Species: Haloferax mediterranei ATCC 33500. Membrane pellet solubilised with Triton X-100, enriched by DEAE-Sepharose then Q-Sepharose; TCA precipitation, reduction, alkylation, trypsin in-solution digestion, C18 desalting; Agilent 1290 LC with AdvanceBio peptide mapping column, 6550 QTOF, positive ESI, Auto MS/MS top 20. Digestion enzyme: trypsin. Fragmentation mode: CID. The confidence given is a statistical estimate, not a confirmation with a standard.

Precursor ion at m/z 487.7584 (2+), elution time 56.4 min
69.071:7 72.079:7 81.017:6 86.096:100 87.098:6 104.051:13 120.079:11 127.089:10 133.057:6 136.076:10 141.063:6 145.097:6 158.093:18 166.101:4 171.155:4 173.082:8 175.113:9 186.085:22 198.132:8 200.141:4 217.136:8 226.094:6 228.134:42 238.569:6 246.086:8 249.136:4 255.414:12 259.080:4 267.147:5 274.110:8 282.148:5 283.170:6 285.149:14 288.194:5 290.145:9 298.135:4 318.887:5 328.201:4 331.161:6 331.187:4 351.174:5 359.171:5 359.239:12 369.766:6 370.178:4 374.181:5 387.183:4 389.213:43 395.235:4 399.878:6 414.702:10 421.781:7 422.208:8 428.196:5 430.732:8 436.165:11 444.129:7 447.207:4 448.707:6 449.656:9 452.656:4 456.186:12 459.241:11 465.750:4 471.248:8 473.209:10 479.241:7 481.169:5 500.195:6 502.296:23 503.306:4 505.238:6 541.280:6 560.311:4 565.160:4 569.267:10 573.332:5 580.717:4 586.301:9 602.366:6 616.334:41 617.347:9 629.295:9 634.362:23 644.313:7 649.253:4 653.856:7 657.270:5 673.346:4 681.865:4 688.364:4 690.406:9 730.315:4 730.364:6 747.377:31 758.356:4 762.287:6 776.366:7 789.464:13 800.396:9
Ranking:
1. GGIMNIVDR - high, 99%
Modified residues: none | Theoretical neutral mass: 973.5015 Da | Mass error: +0.8 ppm | Source protein: Mn transporter (C439_18528, M0IKL1) | Precursor neutral mass: 973.502 Da | Residues the ladder does not order: none
Peak labels: 290.145 -> y2; 389.213 -> y3; 502.296 -> y4; 616.334 -> y5; 747.377 -> y6; 430.732 -> y7²⁺; 459.241 -> y8²⁺; 228.134 -> b3; 359.171 -> b4; 473.209 -> b5; 586.301 -> b6; 800.396 -> b8; 158.093 -> y1-NH3; 730.364 -> y6-NH3; 456.186 -> b5-NH3; 569.267 -> b6-NH3; 200.141 -> a3; 479.241 -> precursor-NH3²⁺; 72.079 -> V immonium; 86.096 -> L/I immonium; 104.051 -> M immonium; 87.098 -> L/I immonium M+1